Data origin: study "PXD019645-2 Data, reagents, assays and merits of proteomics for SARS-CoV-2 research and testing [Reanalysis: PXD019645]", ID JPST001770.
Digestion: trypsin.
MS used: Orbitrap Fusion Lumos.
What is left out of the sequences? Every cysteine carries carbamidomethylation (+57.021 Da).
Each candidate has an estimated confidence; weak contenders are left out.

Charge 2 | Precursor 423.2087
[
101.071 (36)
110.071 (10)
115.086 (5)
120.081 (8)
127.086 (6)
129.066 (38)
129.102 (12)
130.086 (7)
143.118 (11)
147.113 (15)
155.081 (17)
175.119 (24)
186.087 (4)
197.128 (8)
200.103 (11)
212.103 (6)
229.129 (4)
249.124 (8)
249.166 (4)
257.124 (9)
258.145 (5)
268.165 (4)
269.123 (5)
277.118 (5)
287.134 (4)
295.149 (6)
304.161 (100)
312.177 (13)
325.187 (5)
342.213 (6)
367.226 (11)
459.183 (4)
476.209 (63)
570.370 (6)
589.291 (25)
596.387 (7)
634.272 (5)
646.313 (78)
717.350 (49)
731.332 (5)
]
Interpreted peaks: 101.071 a2, 129.066 b2, 175.119 y1, 200.103 b3, 229.129 a4, 257.124 b4, 287.134 y2-NH3, 295.149 y5++, 304.161 y2, 459.183 y4-NH3, 476.209 y4, 589.291 y5, 646.313 y6, 717.350 y7
Assignment: GAAGLGDER
Reliability: almost certain
Also possible: nothing close
Mods: none; Formula: C33H56N12O14; Matched intensity: 70%; Residues the ladder does not order: G1-A2, G6-D7